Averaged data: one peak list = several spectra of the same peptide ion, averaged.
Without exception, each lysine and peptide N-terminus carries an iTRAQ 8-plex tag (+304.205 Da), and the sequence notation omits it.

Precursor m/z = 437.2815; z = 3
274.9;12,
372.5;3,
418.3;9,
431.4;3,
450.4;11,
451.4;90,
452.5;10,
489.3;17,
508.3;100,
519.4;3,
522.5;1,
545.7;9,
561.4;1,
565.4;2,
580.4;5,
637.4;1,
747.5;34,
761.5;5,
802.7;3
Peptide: LALEAGK
Confidence: 65%
Close rivals: LAELAGK [30%]
More than one peptide fits the precursor and some of the fragments.
Assigned peaks, assuming the first:
b1: 418.3
precursor-H2O^3: 431.4
y1: 451.4
y1 isotope: 452.5
b2: 489.3
y2: 508.3
b5: 802.7

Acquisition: Origin (species): Arabidopsis thaliana. Precursor fragmentation: CID. Expect fragment mass errors of up to 0.5 m/z.